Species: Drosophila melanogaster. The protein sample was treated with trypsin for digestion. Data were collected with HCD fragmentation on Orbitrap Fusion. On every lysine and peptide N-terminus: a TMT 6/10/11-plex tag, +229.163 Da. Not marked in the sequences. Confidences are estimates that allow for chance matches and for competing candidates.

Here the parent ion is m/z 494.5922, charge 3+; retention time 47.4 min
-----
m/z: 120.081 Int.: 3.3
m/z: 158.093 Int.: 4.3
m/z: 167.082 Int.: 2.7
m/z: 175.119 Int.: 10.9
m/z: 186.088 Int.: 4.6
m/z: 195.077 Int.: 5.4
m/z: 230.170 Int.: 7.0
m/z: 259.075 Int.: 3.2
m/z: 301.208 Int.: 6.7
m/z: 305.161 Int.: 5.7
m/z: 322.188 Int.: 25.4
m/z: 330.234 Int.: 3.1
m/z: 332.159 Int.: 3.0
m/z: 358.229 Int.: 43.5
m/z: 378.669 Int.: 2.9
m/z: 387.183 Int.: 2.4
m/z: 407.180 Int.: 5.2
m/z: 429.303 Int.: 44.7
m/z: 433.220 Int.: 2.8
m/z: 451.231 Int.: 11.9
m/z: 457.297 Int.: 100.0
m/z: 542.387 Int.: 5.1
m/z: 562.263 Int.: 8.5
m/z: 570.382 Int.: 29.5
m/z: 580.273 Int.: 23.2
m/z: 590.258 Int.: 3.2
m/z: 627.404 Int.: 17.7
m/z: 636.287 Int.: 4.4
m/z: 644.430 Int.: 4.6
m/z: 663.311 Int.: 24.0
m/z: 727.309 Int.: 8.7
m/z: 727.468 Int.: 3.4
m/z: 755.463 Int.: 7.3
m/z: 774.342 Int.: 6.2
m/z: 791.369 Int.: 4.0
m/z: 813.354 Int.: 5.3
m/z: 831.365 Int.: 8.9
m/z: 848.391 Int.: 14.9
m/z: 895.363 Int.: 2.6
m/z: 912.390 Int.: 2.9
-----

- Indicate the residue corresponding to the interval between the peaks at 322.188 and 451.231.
  Gap of 129.043 observed, consistent with residue mass 129.043 for glutamate (E).

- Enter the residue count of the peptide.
  Length: 11 residues.

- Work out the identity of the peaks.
  120.081 is Imm-F, 158.093 is y1-NH3, 175.119 is y1, 186.088 is int GQ, 230.170 is whole tag, 301.208 is b1, 305.161 is y2-NH3, 322.188 is y2, 330.234 is a2, 358.229 is b2, 429.303 is a3, 433.220 is y3-H2O, 451.231 is y3, 457.297 is b3, 542.387 is a4, 562.263 is y4-H2O, 570.382 is b4, 580.273 is y4, 627.404 is b5, 663.311 is y5-CH4SO, 727.309 is y5, 727.468 is a6, 755.463 is b6, 791.369 is y6-CH4SO, 848.391 is y7-CH4SO, 895.363 is y7-NH3, 912.390 is y7

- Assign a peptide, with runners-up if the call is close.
  AGVLGQM(ox)EEFR, 99%

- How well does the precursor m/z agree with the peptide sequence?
  We calculate m/z 494.5922, so the error is 0.0 ppm.

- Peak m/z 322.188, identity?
  The peak at m/z 322.188 is y2: the last 2 residues (FR), charge 1+.

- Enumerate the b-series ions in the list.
  b1, b2, b3, b4, b5 and b6.